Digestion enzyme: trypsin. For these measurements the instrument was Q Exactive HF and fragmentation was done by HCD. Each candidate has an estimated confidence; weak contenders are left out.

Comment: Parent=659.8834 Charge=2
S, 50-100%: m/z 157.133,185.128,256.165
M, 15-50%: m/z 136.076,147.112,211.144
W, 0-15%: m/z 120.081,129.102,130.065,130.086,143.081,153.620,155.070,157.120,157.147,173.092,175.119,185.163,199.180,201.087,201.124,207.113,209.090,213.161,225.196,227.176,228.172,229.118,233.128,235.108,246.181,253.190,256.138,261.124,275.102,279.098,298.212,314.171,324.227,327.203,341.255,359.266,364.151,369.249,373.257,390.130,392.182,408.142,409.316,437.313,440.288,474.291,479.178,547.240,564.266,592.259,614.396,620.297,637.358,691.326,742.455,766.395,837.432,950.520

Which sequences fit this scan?
LAALLAEYDLVK (prob. 99%)

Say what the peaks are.
b2 (185.128) | a2 (157.133) | b3 (256.165) | imm Y (136.076) | y1 (147.112) | int(ALL) (298.212) | b4 (369.249) | y7 (837.432) | y3-H2O (341.255) | y1-NH3 (130.086) | y1-H2O (129.102) | int(LL-CO) (199.180) | int(AE) (201.087) | int(LL) (227.176) | y2 (246.181) | y3 (359.266) | y8 (950.520) | y5 (637.358) | int(LV-CO) (185.163) | int(AEYD) (479.178) | y6 (766.395) | int(YD) (279.098) | int(DL) (229.118) | int(YDL) (392.182) | y4 (474.291) | int(AE-CO) (173.092) | int(LAE) (314.171) | int(EYD-H2O) (390.130) | int(AA) (143.081) | int(DL-CO) (201.124) | int(LV) (213.161) | int(EYD) (408.142) | int(AEY) (364.151) | a3 (228.172)